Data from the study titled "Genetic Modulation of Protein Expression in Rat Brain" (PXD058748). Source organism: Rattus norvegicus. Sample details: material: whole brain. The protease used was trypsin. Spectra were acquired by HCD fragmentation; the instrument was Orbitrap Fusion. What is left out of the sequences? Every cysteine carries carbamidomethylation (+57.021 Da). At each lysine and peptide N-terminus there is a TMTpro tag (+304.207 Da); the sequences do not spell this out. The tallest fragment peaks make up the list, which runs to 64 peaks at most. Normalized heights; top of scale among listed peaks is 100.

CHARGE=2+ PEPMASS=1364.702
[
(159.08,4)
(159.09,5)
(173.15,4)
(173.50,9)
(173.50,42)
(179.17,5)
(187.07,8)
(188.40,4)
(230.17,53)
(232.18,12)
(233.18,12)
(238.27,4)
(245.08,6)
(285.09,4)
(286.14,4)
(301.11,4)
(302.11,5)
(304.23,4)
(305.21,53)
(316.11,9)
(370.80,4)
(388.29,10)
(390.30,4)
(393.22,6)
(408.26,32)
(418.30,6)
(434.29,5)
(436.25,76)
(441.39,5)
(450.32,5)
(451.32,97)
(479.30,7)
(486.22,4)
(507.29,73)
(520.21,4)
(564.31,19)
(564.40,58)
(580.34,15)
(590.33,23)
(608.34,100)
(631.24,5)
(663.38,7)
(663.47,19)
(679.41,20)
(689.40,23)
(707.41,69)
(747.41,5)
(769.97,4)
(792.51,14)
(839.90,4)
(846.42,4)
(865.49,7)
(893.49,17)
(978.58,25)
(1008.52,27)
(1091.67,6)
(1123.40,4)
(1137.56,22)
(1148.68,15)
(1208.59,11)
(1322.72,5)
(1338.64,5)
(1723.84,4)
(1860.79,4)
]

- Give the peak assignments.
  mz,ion
451.32,y1
564.40,y2
663.47,y3
792.51,y4
978.58,y6
1091.67,y7
1148.68,y8
436.25,b1
507.29,b2
608.34,b3
707.41,b4
893.49,b5
1008.52,b6
1137.56,b7
1208.59,b8
434.29,y1-NH3
590.33,b3-H2O
689.40,b4-H2O
408.26,a1
479.30,a2
580.34,a3
679.41,a4
865.49,a5
159.08,GE-CO internal
187.07,GE internal
245.08,DE internal
286.14,DGI internal
301.11,QDG internal
302.11,WD internal
316.11,DEA internal
159.09,immonium W
305.21,whole tag

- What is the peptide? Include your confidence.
  #1 MATVWDEAEQDGIGEEVLK | 99%

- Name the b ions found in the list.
  b1, b2, b3, b4, b5, b6, b7 and b8.

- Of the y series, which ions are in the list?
  y1, y2, y3, y4, y6, y7 and y8.

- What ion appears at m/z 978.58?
  The signal at m/z 978.58 corresponds to y6, namely the last 6 residues (GEEVLK), charge 1+.

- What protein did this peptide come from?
  26S proteasome regulatory subunit 6A (Psmc3, Q63569), residues 17 to 35.